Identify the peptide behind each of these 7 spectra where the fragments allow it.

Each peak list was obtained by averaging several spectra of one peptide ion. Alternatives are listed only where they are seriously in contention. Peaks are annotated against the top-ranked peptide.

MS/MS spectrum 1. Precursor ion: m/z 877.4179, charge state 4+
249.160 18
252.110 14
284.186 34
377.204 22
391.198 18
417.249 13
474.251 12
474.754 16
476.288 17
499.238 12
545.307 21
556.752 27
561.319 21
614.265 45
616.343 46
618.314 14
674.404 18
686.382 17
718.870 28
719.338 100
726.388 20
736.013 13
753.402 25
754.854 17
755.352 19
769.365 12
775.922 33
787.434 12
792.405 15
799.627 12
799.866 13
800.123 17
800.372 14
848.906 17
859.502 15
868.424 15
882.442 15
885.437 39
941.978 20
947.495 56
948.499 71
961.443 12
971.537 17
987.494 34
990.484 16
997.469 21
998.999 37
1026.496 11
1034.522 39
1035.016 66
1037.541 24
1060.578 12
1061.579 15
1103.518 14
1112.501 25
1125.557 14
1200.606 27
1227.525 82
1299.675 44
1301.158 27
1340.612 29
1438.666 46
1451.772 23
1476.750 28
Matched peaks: y6++ at 377.20, y3+ at 417.25, y8++ at 499.24, y4+ at 545.31, y9++ at 556.75, y10++ at 614.27, y5+ at 616.34, y6+ at 753.40, y13++ at 754.85, y13++ isotope at 755.35, y20+++ at 769.37, y27++++ at 800.12, y27++++ isotope at 800.37, y7+ at 882.44, y8+ at 997.47, b18-H2O++ at 1026.50, y9+ at 1112.50, y10+ at 1227.53, y11+ at 1340.61
Shortlist:
* LPVHN[Deamidated]IYAEYVHFADLN[Deamidated]APLN[Deamidated]DDEHAQLER (good)

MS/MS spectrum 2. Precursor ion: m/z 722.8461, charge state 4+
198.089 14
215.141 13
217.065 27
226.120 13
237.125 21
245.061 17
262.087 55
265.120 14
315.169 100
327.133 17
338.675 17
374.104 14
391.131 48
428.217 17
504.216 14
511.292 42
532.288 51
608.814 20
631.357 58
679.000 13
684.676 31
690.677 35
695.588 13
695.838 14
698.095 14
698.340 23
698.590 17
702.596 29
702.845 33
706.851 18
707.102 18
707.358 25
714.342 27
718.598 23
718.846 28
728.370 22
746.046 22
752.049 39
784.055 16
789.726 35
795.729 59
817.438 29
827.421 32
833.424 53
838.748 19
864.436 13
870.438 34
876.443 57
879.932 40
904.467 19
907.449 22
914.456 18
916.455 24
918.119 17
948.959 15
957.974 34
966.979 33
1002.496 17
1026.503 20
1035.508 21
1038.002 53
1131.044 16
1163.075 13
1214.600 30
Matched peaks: b2-CH4SO+ at 198.09, y5+++ at 226.12, b2-NH3+ at 245.06, b2+ at 262.09, b3-CH4SO+ at 327.13, y5++ at 338.68, b3-NH3+ at 374.10, b3+ at 391.13, b4+ at 504.22, y17+++ at 690.68, parent-CH4SO++++ at 706.85, parent-CH4SO++++ isotope at 707.10, parent-CH4SO++++ 2nd isotope at 707.36, parent-NH3++++ at 718.60, parent-NH3++++ isotope at 718.85, y18+++ at 728.37, y19+++ at 752.05, y20+++ at 795.73, y21+++ at 833.42, y22+++ at 876.44, y15-H2O++ at 907.45, y23+++ at 914.46, y15++ at 916.46, y16-H2O++ at 957.97, y16++ at 966.98, y17-H2O++ at 1026.50, y17++ at 1035.51
Shortlist:
* M[Oxidation]NELMALHTGQSLEQIERDTERDR (good)

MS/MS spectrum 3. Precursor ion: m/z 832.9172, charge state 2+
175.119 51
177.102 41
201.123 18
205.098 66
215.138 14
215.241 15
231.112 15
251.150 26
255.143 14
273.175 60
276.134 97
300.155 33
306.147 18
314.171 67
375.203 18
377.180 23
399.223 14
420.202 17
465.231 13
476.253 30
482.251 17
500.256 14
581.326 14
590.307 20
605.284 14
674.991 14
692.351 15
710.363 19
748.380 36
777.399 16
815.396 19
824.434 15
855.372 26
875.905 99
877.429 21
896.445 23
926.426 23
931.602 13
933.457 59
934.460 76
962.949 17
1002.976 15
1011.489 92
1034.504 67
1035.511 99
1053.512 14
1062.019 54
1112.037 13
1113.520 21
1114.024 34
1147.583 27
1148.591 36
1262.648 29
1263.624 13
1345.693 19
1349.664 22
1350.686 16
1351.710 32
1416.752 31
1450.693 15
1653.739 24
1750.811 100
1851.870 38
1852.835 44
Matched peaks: y1+ at 175.12, b2+ at 215.14, y3+ at 420.20, y7+ at 748.38, y9+ at 933.46, y10+ at 1034.50, y11+ at 1147.58, y11+ isotope at 1148.59, y13+ at 1349.66, y13+ isotope at 1350.69, y14+ at 1450.69
Shortlist:
* LTTSN[Deamidated]LTGQGGTINMR (firm)

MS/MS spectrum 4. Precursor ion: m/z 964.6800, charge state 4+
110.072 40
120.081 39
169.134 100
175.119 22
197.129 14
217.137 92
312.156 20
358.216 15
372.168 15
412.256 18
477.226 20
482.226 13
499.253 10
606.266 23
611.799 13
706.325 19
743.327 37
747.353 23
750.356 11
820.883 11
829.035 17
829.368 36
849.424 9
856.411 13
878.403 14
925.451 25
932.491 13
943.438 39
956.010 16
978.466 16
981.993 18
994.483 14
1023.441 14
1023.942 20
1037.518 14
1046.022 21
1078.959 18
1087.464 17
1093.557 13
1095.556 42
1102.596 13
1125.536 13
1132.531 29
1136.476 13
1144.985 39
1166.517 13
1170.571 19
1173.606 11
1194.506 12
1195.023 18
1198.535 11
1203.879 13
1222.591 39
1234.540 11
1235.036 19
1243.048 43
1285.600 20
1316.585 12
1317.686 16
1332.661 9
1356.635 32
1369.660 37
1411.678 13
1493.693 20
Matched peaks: imm H at 110.07, imm F at 120.08, internal-PV-CO at 169.13, y1+ at 175.12, internal-PV at 197.13, a2+ at 217.14, internal-PVD at 312.16, b3+ at 358.22, y6++ at 372.17, y4+ at 477.23, y5+ at 606.27, y6+ at 743.33, y13++ at 747.35, y14++ at 820.88, y21+++ at 829.37, y7+ at 856.41, y15++ at 878.40, y8+ at 943.44, y17++ at 1023.94, y18-H2O++ at 1078.96, y19-H2O++ at 1136.48, y10+ at 1170.57, y20++ at 1195.02, y21-H2O++ at 1234.54, y21-NH3++ at 1235.04, y11+ at 1285.60, y12+ at 1356.64, y13+ at 1493.69
Shortlist:
* LMLAN[Deamidated]GQHEVEFPVDQC[Carbamidomethyl]MN[Deamidated]FHADNLSLHENGMR (tentative)
* LMLAN[Deamidated]GQ[Deamidated]HEVEFPVDQC[Carbamidomethyl]MNFHADNLSLHENGMR (tentative)
* LMLANGQHEVEFPVDQ[Deamidated]C[Carbamidomethyl]MN[Deamidated]FHADNLSLHENGMR (speculative)
Same sequence; the site is what is uncertain.

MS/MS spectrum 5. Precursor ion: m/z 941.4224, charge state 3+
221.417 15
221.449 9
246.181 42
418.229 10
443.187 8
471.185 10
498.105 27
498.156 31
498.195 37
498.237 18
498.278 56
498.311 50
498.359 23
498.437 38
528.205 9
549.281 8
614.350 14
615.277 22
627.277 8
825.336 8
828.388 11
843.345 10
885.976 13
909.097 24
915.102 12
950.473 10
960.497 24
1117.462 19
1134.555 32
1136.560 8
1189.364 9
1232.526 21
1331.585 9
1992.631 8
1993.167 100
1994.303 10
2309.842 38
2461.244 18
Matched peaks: y2+ at 246.18, y4+ at 418.23, a4+ at 443.19, b4+ at 471.19, b5+ at 528.21, y11++ at 549.28, y6+ at 614.35, b6+ at 627.28, b8-H2O+ at 825.34, b8+ at 843.35, y10+ at 960.50, b12+ at 1331.59
Shortlist:
* MAMHGVDTPIDYLNS[Phospho]HGTSTPVGDVK (speculative)
* MAMHGVDT[Phospho]PIDYLNSHGTSTPVGDVK (speculative)
* MAMHGVDTPIDY[Phospho]LNSHGTSTPVGDVK (speculative)
Same sequence; the site is what is uncertain.

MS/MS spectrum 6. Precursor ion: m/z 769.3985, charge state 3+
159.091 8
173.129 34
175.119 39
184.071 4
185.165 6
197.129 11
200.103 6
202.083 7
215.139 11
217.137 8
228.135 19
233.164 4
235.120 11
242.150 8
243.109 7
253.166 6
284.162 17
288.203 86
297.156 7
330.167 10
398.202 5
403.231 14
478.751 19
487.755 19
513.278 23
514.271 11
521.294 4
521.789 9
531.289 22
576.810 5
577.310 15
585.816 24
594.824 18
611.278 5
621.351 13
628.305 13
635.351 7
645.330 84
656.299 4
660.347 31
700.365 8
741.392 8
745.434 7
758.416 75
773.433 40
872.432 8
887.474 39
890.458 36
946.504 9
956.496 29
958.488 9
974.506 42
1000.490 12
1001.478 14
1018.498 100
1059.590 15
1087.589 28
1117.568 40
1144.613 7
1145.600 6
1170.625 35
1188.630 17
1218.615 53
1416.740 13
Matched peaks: y1+ at 175.12, internal-NS-H2O at 184.07, internal-LT-H2O at 197.13, internal-NS at 202.08, internal-LT at 215.14, internal-LN at 228.14, b2-NH3+ at 253.17, y2+ at 288.20, internal-TVE at 330.17, y3+ at 403.23, b8-H2O++ at 478.75, b8++ at 487.76, b4+ at 513.28, y4+ at 531.29, b10-H2O++ at 585.82, b10++ at 594.82, y5-H2O+ at 628.31, b11-H2O++ at 635.35, b5+ at 660.35, b12-NH3++ at 700.37, y6-H2O+ at 741.39, a6+ at 745.43, b6+ at 773.43, y7-H2O+ at 872.43, b7+ at 887.47, a8+ at 946.50, b8-H2O+ at 956.50, b8+ at 974.51, y8-H2O+ at 1001.48, a9+ at 1059.59, b9+ at 1087.59, b10-H2O+ at 1170.63, b10+ at 1188.63, b12+ at 1416.74
Shortlist:
* LRQDFLNSLTVEMLN[Deamidated]QDLR (firm)

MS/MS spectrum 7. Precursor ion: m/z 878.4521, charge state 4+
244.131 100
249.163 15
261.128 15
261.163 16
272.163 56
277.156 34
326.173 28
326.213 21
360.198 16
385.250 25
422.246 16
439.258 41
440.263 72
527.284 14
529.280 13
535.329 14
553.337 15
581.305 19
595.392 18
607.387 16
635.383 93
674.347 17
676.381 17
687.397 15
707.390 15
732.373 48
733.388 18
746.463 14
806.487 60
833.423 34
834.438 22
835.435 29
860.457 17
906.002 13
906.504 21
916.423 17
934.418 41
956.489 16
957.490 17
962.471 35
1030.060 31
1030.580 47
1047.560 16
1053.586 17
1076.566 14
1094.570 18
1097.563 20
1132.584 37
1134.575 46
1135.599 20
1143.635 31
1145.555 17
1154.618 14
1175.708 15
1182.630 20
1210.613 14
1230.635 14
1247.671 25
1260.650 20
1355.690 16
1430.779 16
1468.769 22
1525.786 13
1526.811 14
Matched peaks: a2+ at 249.16, b2+ at 277.16, y9-H2O++ at 529.28, y13-NH3++ at 707.39, y6+ at 732.37, y6+ isotope at 733.39, y7+ at 833.42, y7+ isotope at 834.44, y17++ at 906.00, y17++ isotope at 906.50, y8+ at 962.47, y10+ at 1132.58, y11+ at 1260.65, y12-H2O+ at 1355.69, y13+ at 1430.78, y14-H2O+ at 1525.79, y14-NH3+ at 1526.81
Shortlist:
* LYYYPPGEN[Deamidated]IVQVYPIGIGLQGLETPVMETR (good)

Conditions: Sample origin: Escherichia coli. Note that fragmentation was by HCD.